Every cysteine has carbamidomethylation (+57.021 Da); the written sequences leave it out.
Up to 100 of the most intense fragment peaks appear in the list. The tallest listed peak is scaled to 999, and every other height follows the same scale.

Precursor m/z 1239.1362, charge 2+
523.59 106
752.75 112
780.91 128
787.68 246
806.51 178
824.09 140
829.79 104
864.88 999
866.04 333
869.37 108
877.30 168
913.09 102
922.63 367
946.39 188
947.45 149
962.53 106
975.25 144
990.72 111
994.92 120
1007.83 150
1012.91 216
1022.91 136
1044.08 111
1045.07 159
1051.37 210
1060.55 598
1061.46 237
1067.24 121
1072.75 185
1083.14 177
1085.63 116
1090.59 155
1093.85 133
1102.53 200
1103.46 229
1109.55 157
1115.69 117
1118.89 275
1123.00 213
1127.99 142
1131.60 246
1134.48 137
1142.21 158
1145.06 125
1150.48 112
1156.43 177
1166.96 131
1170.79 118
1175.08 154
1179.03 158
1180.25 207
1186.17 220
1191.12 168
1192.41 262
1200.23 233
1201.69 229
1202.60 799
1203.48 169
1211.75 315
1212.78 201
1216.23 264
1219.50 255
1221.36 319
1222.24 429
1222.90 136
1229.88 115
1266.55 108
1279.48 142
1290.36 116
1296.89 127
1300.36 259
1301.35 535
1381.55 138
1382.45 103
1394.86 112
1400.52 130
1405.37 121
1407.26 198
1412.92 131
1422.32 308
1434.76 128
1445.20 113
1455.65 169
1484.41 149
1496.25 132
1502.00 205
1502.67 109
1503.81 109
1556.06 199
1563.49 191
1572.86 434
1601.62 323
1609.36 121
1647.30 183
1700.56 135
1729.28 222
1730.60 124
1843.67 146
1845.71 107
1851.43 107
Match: ELDYLDGAVSNPTRPFAAIVGGSK
Reliability: confident, 99%
Alternatives: none
Elemental formula: C110H173N29O36; Monoisotopic mass: 2476.2598 Da; Share of listed intensity explained: 15%; Cleavages seen: 8 of 23; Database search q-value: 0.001; Protein match: Phosphoglycerate kinase (KP509_10G078900, A0A8T2TYZ2); Precursor neutral mass: 2476.258 Da; Residues the ladder does not order: E1-D3, Y4-L5, S10-T13, P15-K24
Fragment assignments: 864.88 y18 2+; 1060.55 y21 2+; 922.63 y19 2+; 1502.00 y15; 1102.53 y11; 946.39 y10; 806.51 b7; 877.30 b8

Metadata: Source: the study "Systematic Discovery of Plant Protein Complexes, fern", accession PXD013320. The sample comes from Ceratopteris richardii. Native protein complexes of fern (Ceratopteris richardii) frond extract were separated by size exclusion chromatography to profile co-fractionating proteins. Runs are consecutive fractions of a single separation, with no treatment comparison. Sample details: run type: fraction series; material: frond extract; extract: native extract, size exclusion chromatography. Proteolysis was carried out with trypsin. Data were collected on Orbitrap Fusion. Fragment tolerance: 0.5 m/z.